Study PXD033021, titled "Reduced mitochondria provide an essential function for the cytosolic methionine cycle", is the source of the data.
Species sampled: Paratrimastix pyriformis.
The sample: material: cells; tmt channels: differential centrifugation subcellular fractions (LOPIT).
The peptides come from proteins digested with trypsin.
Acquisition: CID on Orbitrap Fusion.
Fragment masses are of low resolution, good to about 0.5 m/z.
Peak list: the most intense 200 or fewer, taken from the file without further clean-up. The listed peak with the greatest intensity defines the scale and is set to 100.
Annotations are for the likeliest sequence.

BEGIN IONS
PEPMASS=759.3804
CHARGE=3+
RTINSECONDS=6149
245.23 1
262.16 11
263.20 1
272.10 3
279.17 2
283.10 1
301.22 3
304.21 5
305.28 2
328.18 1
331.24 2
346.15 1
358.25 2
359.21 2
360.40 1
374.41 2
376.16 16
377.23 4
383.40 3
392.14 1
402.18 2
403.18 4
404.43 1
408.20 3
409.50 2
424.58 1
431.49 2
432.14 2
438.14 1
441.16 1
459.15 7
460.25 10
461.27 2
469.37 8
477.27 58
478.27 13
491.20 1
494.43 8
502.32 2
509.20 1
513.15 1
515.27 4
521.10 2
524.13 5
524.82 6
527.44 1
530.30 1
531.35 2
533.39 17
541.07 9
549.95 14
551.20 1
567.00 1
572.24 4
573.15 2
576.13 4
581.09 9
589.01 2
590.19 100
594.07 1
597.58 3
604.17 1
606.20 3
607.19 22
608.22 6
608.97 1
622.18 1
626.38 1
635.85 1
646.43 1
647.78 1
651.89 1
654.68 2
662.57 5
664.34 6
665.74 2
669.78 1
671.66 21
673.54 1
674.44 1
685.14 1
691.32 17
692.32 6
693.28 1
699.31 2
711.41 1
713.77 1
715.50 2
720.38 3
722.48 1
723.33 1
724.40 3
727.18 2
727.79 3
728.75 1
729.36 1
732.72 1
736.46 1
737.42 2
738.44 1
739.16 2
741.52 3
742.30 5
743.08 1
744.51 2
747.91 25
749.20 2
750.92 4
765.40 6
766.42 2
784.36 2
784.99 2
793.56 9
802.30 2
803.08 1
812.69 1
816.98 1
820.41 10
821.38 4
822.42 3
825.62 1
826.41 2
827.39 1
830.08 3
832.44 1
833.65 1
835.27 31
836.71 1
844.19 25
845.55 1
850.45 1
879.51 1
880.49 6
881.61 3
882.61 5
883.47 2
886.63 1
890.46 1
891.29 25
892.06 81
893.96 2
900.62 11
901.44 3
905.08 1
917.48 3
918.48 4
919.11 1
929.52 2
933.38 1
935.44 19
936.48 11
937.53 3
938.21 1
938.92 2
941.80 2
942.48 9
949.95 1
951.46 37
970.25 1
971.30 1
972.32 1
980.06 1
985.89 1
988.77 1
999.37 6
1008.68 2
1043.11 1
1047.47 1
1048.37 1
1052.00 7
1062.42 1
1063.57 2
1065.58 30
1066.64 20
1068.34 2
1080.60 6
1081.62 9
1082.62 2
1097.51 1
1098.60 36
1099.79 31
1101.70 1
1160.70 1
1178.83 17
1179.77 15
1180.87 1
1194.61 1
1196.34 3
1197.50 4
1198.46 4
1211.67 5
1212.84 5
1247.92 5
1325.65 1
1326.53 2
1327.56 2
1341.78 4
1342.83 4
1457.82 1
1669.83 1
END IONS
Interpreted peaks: 262.16 is y2 | 376.16 is y3 | 377.23 is y3+i | 460.25 is y4-NH3 | 461.27 is y4-NH3+i | 477.27 is y4 | 478.27 is y4+i | 494.43 is b2 | 533.39 is b8(2+) | 549.95 is y9(2+) | 572.24 is y5-H2O | 581.09 is b9-H2O(2+) | 590.19 is y5 or b9(2+) | 664.34 is b4 | 671.66 is b10(2+) | 691.32 is y6 | 692.32 is y6+i | 765.40 is b5 | 766.42 is b5+i | 793.56 is b12(2+) | 820.41 is y7 | 821.38 is y7+i | 826.41 is y15-H2O(2+) | 835.27 is y15(2+) | 844.19 is b13(2+) | 880.49 is b6 | 881.61 is b6+i | 892.06 is y16(2+) | 900.62 is b14(2+) | 917.48 is y8-H2O | 918.48 is y8-NH3 | 935.44 is y8 | 936.48 is y8+i | 951.46 is b15(2+) | 1065.58 is b8 | 1066.64 is b8+i | 1098.60 is y9 | 1099.79 is y9+i | 1211.67 is y10 | 1341.78 is b10
Rank 1: (tmt)-TYIGTDGQIYDETITNSR
Probability correct: 99%
Also possible: nothing close
Chemical formula: C95[13C]4H155N24[15N]O36
Calculated mass: 2275.1171 Da
Mass error: +1.0 ppm
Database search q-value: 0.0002
Protein match: SPFH domain/Band 7 family protein (PAPYR_3685, A0ABQ8UNB1)
Location: 71-88
Organism: Paratrimastix pyriformis
Order taken from the database: T1-Y2, G7-Q8, S17-R18